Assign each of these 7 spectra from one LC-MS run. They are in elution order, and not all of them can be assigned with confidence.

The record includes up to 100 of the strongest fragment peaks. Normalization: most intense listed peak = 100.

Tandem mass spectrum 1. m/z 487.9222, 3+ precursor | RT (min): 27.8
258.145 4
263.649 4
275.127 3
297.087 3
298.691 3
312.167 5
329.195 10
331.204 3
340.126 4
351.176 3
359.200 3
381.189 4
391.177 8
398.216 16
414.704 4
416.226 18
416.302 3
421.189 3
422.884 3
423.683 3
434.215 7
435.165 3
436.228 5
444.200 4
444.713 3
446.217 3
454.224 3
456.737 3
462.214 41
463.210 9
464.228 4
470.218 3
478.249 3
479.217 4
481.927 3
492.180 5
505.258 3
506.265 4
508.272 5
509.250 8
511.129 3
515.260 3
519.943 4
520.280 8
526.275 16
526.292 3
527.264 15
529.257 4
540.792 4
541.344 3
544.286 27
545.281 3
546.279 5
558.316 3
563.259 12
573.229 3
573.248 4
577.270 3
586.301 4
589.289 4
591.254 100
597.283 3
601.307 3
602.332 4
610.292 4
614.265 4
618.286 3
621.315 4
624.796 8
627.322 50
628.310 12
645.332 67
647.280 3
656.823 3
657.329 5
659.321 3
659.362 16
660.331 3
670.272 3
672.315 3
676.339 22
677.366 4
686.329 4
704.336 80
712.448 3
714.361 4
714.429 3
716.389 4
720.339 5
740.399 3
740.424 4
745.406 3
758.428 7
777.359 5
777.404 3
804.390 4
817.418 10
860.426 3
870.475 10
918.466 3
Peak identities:
  312.167 y(3)-NH3
  329.195 y(3)
  391.177 b(4)
  398.216 y(4)-H2O
  416.226 y(4)
  434.215 a(5)
  444.200 b(5)-H2O
  462.214 b(5)
  515.260 b(10)-NH3++
  526.275 y(5)-H2O
  527.264 y(5)-NH3
  544.286 y(5)
  563.259 a(6)
  573.248 b(6)-H2O
  591.254 b(6)
  627.322 y(6)-H2O
  628.310 y(6)-NH3
  645.332 y(6)
  676.339 a(7)
  686.329 b(7)-H2O
  704.336 b(7)
  740.399 y(7)-H2O
  758.428 y(7)
  817.418 b(8)
  918.466 b(9)
Proposed peptide: VD(-18.01)HGAEIITQSPGR, 85%

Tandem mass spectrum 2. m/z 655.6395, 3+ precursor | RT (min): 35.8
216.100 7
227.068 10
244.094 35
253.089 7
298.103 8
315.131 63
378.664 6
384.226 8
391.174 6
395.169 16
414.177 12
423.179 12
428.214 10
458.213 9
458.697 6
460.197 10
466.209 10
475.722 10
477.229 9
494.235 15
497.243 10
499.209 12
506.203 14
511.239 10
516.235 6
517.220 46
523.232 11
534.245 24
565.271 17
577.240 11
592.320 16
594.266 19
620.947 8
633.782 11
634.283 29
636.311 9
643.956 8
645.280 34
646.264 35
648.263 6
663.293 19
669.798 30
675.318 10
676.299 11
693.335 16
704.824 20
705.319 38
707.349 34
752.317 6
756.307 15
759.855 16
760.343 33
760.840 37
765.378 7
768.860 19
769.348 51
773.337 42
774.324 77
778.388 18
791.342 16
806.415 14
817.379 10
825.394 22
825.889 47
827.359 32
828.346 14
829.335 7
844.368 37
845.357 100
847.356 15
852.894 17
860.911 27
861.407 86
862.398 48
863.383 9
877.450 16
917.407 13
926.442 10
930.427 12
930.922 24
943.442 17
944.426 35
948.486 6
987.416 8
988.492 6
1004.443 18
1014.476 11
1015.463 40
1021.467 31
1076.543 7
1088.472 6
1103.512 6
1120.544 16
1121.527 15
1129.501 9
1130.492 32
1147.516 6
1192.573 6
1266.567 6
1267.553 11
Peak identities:
  216.100 a(2)
  227.068 b(2)-NH3
  244.094 b(2)
  298.103 b(3)-NH3
  315.131 b(3)
  378.664 y(6)-H2O++
  384.226 internal AIQA
  395.169 internal AAHD
  414.177 y(7)-H2O++
  423.179 y(7)++
  428.214 b(4)
  460.197 y(3)-NH3
  475.722 b(9)++
  477.229 y(3)
  511.239 b(10)++
  516.235 y(4)-H2O
  517.220 y(4)-NH3
  534.245 y(4)
  634.283 y(11)++
  645.280 y(5)-H2O
  646.264 y(5)-NH3
  663.293 y(5)
  669.798 y(12)++
  705.319 y(13)++
  756.307 y(6)-H2O
  760.343 y(14)-H2O++
  760.840 y(14)-NH3++
  769.348 y(14)++
  774.324 y(6)
  817.379 y(15)-NH3++
  825.889 y(15)++
  827.359 y(7)-H2O
  828.346 y(7)-NH3
  845.357 y(7)
  852.894 y(16)-NH3++
  861.407 y(16)++
  917.407 y(17)-NH3++
  944.426 y(8)
  1004.443 b(10)-NH3
  1015.463 y(9)
  1021.467 b(10)
  1103.512 b(11)-NH3
  1120.544 b(11)
  1130.492 y(10)
  1267.553 y(11)
Proposed peptide: NEAIQAAHDAVAQ(-17.03)EGQC(+71.04)R, 65%

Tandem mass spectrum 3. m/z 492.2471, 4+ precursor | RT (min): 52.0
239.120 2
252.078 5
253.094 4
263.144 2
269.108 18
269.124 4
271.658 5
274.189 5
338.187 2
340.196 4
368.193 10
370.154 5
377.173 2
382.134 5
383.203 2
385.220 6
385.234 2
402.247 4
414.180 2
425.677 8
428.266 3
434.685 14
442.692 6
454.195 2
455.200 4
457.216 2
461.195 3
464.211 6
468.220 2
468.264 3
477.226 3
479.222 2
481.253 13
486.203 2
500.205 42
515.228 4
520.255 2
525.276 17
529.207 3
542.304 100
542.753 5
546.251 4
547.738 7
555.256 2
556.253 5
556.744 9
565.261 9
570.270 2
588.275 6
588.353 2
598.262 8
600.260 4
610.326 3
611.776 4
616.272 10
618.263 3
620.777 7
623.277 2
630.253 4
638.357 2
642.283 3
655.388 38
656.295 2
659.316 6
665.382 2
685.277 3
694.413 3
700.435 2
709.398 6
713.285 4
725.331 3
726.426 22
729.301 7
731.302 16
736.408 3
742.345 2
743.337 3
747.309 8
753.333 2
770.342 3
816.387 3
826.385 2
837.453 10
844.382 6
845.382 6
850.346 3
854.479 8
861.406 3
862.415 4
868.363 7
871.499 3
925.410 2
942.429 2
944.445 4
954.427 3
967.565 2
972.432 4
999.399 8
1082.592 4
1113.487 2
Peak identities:
  253.094 internal HD
  263.144 y(5)-NH3++
  269.108 b(2)
  269.124 internal GT(-18.01)Q
  271.658 y(5)++
  274.189 y(2)
  368.193 internal GT(-18.01)QV
  370.154 b(3)
  382.134 internal EHD
  385.220 y(3)-NH3
  402.247 y(3)
  414.180 b(10)+++
  442.692 b(7)++
  468.264 y(4)-NH3
  500.205 b(8)++
  515.228 internal TFEH
  525.276 y(5)-NH3
  529.207 internal FEHD
  542.304 y(5)
  547.738 b(9)-H2O++
  556.744 b(9)++
  600.260 b(5)-H2O
  610.326 y(11)++
  611.776 b(10)-H2O++
  618.263 b(5)
  620.777 b(10)++
  638.357 y(6)-NH3
  655.388 y(6)
  656.295 b(11)++
  709.398 y(7)-NH3
  726.426 y(7)
  729.301 b(6)-H2O
  747.309 b(6)
  837.453 y(8)-NH3
  854.479 y(8)
  967.565 y(9)
  999.399 b(8)
  1082.592 y(10)
Proposed peptide: MHTTFEHDIQALGT(-18.01)QVR, 90%

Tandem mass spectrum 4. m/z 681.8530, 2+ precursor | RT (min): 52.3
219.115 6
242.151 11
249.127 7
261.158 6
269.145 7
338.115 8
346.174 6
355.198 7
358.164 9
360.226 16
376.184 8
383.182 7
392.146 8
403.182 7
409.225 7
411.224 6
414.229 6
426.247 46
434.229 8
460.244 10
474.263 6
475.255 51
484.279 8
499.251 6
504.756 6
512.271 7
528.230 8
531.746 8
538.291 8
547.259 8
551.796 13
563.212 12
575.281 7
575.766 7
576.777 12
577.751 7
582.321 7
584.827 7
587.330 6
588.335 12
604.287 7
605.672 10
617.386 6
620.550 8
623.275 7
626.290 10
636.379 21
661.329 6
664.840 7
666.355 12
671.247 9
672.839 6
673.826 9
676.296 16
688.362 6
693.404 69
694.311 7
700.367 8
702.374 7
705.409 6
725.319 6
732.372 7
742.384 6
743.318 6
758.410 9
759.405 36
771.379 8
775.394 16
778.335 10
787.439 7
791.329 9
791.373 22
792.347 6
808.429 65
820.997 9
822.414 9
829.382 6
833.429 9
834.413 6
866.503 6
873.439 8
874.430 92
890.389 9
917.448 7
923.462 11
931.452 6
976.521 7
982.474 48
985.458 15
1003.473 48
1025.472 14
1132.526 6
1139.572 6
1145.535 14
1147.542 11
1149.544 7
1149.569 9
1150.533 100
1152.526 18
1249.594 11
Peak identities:
  261.158 y(2)
  360.226 b(3)
  376.184 internal VFE
  392.146 internal FED
  475.255 y(4)
  575.766 y(10)++
  588.335 y(5)
  604.287 b(5)
  661.329 b(6)
  672.839 precursor-H2O++
  702.374 y(6)
  742.384 y(7)-NH3
  759.405 y(7)
  874.430 y(8)
  985.458 b(9)-H2O
  1003.473 b(9)
  1132.526 y(10)-H2O
  1150.533 y(10)
  1249.594 y(11)
Proposed peptide: IVFEDGNIN(+0.98)VNK, 75% or IVFEDGNINVN(+0.98)K, 25%

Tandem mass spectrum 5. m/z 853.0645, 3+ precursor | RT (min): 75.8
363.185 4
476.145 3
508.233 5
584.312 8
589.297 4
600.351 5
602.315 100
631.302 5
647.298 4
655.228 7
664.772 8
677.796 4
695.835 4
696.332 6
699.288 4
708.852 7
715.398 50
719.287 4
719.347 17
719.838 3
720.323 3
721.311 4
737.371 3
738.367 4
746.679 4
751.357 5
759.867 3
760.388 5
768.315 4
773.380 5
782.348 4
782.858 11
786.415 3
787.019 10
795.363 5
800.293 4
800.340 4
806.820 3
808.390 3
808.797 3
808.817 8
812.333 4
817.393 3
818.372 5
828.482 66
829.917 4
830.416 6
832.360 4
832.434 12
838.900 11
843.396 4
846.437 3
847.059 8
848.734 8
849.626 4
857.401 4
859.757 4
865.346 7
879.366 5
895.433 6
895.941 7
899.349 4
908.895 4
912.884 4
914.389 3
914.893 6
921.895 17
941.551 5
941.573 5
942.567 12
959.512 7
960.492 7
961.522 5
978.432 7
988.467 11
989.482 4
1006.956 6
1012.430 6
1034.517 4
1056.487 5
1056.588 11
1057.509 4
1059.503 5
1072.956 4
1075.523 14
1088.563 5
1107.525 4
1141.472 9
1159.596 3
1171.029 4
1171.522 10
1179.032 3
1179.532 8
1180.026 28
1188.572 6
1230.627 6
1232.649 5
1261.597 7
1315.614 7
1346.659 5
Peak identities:
  363.185 y(3)
  476.145 internal ADC(+71.04)D
  584.312 y(6)-H2O
  602.315 y(6)
  708.852 y(13)++
  715.398 y(7)
  773.380 y(14)++
  800.293 b(14)-NH3++
  808.817 b(14)++
  828.482 y(8)
  829.917 y(15)++
  830.416 y(15)++ 13C
  847.059 precursor-H2O+++
  865.346 b(15)++
  899.349 b(8)
  912.884 b(16)-H2O++
  921.895 b(16)++
  941.573 y(9)
  978.432 b(17)++
  1012.430 b(9)
  1056.588 y(10)
  1141.472 b(10)
  1171.029 y(21)-NH3++
  1171.522 y(21)-NH3++ 13C
  1179.532 y(21)++
  1230.627 y(11)
Proposed peptide: AKPYEGSILEADC(+71.04)DILIPAASEK, carrying an iron(III) ion in place of three protons (+52.911 Da) at an undetermined site, 90%

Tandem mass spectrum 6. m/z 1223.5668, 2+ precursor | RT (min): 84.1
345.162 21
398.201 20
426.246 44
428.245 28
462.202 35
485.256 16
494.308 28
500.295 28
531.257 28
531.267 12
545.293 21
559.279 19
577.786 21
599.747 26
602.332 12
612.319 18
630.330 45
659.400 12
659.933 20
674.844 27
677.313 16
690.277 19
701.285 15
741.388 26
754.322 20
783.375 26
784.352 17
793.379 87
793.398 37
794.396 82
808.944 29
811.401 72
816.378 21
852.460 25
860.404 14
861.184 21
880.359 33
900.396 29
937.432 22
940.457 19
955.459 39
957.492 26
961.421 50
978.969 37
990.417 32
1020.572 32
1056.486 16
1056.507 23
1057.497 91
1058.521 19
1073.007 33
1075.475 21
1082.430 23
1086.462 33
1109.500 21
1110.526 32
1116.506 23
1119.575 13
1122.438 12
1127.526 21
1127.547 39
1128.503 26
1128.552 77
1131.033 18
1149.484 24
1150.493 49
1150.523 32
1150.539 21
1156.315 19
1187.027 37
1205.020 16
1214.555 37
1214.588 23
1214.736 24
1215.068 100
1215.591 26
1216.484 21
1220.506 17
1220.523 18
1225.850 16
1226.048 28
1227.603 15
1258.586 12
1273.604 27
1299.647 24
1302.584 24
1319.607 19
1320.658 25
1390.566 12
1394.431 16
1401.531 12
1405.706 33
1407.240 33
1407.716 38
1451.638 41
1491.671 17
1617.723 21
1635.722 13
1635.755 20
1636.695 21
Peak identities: nothing assigned
Proposed peptide: unknown

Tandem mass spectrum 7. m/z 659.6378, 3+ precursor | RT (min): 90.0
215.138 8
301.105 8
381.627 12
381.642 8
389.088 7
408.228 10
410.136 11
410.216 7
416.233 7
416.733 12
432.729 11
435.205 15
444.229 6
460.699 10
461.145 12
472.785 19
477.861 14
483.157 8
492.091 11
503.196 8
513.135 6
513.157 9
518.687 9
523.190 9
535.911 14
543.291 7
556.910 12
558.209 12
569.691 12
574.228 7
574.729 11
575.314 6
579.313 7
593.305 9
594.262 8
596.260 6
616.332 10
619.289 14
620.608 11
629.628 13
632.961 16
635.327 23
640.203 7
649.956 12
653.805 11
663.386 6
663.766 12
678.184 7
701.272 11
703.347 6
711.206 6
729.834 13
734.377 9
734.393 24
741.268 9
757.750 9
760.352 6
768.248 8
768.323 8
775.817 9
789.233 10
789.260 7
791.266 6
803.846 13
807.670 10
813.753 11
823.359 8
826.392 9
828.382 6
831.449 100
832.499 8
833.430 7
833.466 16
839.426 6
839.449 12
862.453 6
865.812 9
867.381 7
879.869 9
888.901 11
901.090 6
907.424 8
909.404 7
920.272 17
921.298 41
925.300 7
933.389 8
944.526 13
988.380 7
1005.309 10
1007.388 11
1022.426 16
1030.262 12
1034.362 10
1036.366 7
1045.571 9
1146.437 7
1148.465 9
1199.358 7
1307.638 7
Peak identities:
  416.233 y(8)++
  635.327 y(6)
  734.393 y(7)
  789.233 b(6)
  823.359 y(14)++
  831.449 y(8)
  920.272 b(7)
  944.526 y(9)
  1146.437 b(9)
Proposed peptide: LAM(+15.99)QEFMILPVGAANFR + an iron(III) ion in place of three protons (+52.911 Da) (site open), 20% or LAMQEFM(+15.99)ILPVGAANFR plus an iron(III) ion in place of three protons (+52.911 Da), site not determined, 20%

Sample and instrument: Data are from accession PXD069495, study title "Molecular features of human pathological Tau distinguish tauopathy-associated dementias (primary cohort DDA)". The sample is from Homo sapiens. Experimental condition: material: cerebral cortex; clinical group: chronic traumatic encephalopathy; extract: sarkosyl-insoluble fraction. For digestion, trypsin was used. The mass spectrometer was timsTOF Pro.